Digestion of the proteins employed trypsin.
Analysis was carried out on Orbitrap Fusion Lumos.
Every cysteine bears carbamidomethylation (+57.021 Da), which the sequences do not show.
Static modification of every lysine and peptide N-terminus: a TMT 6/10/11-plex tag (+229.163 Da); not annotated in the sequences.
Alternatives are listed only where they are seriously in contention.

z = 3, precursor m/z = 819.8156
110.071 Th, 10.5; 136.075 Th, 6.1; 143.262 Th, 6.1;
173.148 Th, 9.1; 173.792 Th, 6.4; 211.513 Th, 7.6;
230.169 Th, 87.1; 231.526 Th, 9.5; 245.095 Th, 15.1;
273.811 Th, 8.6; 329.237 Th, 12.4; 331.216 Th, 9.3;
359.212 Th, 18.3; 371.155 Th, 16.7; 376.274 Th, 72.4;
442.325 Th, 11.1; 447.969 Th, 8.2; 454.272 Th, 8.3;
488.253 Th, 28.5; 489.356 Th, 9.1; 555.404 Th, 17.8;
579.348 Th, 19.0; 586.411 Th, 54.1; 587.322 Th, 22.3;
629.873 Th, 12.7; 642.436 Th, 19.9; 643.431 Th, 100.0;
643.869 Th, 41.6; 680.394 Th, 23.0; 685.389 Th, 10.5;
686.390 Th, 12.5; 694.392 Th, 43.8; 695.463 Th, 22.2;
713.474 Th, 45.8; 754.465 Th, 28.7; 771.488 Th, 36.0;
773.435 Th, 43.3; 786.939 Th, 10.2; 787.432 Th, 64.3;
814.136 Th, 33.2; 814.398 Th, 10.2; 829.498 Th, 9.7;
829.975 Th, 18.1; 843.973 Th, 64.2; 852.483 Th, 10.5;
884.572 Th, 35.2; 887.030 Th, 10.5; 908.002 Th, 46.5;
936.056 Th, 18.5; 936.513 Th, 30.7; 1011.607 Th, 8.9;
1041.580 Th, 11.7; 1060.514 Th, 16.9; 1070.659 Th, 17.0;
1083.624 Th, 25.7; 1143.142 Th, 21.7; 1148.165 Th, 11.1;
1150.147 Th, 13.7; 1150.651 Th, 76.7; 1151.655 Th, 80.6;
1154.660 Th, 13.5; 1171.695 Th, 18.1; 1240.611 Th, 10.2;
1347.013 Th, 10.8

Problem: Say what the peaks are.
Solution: 230.169 = cleaved tag | 331.216 = a1 | 359.212 = b1 | 376.274 = y1 | 488.253 = b2 | 489.356 = y2 | 579.348 = b6(2+) | 586.411 = y3 | 587.322 = b3 | 643.431 = y4 | 643.869 = b7(2+) | 685.389 = b8-H2O(2+) | 686.390 = b4 | 694.392 = b8(2+) | 754.465 = y5-NH3 | 771.488 = y5 | 787.432 = b9(2+) | 814.136 = parent-NH3(3+) | 829.498 = y10(2+) | 843.973 = b10(2+) | 884.572 = y6 | 908.002 = b11(2+) | 936.056 = y12(2+) | 936.513 = b12(2+) | 1041.580 = b14(2+) | 1070.659 = y7 | 1171.695 = y8

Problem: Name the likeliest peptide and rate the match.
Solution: EEVVNKETWLQGPLK
Probability: 99%

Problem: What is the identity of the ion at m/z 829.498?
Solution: The ion y10(2+) gives the peak at m/z 829.498; it corresponds to the last 10 residues (KETWLQGPLK), charge 2+.

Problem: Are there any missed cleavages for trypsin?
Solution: 1 (after K6).

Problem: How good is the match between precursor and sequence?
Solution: Using the theoretical m/z of 819.8155, one obtains an error of +0.1 ppm.

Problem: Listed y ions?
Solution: y1, y2, y3, y4, y5, y6, y7, y8, y10 and y12.